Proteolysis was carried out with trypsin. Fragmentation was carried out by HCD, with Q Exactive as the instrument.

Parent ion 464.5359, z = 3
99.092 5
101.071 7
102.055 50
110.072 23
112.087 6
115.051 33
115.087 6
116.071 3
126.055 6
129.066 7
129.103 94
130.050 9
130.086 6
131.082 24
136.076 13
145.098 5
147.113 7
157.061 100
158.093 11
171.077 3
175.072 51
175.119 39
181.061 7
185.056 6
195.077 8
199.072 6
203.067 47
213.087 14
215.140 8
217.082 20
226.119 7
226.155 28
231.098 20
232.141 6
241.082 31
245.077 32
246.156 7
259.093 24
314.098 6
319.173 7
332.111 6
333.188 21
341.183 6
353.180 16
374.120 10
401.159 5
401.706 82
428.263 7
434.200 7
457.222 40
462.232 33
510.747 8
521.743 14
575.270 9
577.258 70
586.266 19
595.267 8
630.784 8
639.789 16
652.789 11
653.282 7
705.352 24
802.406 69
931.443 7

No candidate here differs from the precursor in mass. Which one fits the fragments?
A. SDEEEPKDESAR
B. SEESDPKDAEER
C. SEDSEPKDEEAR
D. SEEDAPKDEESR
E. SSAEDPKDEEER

A
b and y ions matched: 14 for A, 3 for B, 5 for C, 4 for D and 3 for E.

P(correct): 99%
Marked peaks:
175.119	y1
246.156	y2
333.188	y3
462.232	y4
577.258	y5
705.352	y6
353.180	y6^2
802.406	y7
401.706	y7^2
931.443	y8
595.267	y10^2
652.789	y11^2
203.067	b2
332.111	b3
158.093	y1-NH3
457.222	y8-H2O^2
521.743	y9-H2O^2
586.266	y10-H2O^2
185.056	b2-H2O
314.098	b3-H2O
175.072	a2
199.072	int(ES-H2O)
217.082	int(ES)
226.155	int(PK)
231.098	int(EE-CO)
241.082	int(EE-H2O)
245.077	int(DE)
259.093	int(EE)
341.183	int(PKD)
374.120	int(DEE)
102.055	E immonium
112.087	R-NH3 immonium